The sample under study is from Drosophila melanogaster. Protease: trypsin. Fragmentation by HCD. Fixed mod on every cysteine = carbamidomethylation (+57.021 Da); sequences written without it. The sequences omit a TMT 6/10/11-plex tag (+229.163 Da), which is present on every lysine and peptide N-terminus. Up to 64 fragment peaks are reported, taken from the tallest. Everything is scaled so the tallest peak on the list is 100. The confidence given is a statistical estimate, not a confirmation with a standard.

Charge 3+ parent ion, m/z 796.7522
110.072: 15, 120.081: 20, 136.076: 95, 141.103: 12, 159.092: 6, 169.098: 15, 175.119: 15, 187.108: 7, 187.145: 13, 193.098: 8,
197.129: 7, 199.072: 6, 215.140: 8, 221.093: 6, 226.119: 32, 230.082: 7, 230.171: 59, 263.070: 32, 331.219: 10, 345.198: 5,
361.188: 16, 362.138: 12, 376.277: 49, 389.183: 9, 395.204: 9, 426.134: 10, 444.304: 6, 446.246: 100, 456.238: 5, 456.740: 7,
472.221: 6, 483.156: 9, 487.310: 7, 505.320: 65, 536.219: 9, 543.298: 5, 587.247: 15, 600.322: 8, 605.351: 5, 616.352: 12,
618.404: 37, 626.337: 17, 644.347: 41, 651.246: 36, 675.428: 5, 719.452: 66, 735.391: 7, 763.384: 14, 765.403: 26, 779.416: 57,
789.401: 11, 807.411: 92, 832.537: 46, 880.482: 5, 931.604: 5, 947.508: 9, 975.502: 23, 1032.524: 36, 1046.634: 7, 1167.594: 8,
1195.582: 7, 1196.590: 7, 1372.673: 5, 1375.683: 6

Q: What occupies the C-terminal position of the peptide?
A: K, that is, lysine.

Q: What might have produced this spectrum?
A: TDPTYPAGYM[Oxidation]DVITLEK (prob. 99%)

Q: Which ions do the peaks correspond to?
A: 136.076 immonium Y | 141.103 int. PA-CO | 169.098 int. PA | 187.145 int. IT-CO | 193.098 int. GY-CO | 197.129 int. IT-H2O | 215.140 int. IT | 221.093 int. GY | 226.119 int. PAG | 230.171 cleaved tag | 263.070 int. M[Oxidation]D | 331.219 b1 | 362.138 int. M[Oxidation]DV | 376.277 y1 | 389.183 int. YPAG | 426.134 int. YM[Oxidation]D | 446.246 b2 | 483.156 int. GYM[Oxidation]D | 487.310 y2-H2O | 505.320 y2 | 536.219 int. PAGYM[Oxidation] | 543.298 b3 | 616.352 a4 | 618.404 y3 | 626.337 b4-H2O | 644.347 b4 | 651.246 int. PAGYM[Oxidation]D | 719.452 y4 | 779.416 a5 | 789.401 b5-H2O | 807.411 b5 | 832.537 y5 | 931.604 y6 | 947.508 a7 | 975.502 b7 | 1032.524 b8 | 1046.634 y7 | 1167.594 a9 | 1195.582 b9 | 1196.590 b9 M+1

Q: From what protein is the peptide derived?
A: Small ribosomal subunit protein eS4 (RpS4, P41042), residues 78 to 94.